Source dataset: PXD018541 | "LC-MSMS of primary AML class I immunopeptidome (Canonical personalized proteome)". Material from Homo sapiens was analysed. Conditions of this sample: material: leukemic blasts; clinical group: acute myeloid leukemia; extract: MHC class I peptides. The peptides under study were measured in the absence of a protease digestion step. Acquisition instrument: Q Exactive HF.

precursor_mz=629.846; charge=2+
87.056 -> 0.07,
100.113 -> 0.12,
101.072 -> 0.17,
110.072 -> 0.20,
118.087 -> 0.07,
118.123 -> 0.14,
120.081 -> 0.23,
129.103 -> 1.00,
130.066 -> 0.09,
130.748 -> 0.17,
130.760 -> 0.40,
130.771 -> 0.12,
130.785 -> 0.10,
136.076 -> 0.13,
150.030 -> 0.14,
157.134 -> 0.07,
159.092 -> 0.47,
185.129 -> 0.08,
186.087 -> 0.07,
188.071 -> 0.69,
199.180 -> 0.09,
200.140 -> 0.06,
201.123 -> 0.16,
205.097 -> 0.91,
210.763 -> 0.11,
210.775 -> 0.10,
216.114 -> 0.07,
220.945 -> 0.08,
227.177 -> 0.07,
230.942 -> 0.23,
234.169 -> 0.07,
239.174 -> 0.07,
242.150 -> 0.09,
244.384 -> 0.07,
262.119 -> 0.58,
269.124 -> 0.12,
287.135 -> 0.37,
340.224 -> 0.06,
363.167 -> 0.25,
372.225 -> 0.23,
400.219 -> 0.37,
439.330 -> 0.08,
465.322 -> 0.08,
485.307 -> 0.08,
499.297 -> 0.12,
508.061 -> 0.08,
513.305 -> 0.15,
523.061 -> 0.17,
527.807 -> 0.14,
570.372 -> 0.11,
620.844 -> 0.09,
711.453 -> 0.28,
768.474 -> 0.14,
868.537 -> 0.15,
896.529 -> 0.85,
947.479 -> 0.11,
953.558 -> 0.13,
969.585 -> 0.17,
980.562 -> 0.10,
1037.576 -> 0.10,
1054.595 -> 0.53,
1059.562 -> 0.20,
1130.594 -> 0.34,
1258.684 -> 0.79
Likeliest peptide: KALRELGQTGW
Confidence: almost certain, 99%
Modified residues: none
Calculated monoisotopic mass: 1257.6830 Da
Matched intensity: 46%
Bond coverage: 7 of 10
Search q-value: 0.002
From protein: Suppressor of cytokine signaling 2 (SOCS2, O14508)
Protein positions: 38-48
Observed mass: 1257.677 Da
Order not shown by the fragments: L3-L6
Interpreted peaks: {"y1+": 205.097, "y2+": 262.119, "y3+": 363.167, "y9+": 1059.562, "y10+": 1130.594, "b2+": 200.140, "b6+": 711.453, "b7+": 768.474, "b8+": 896.529, "b9++": 499.297, "b10+": 1054.595, "b10++": 527.807, "b9-NH3+": 980.562, "b10-NH3+": 1037.576, "a8+": 868.537, "precursor-H2O++": 620.844, "int GQT-H2O": 269.124, "int GQT": 287.135, "int LGQT": 400.219, "imm(Q)": 101.072, "imm(W)": 159.092}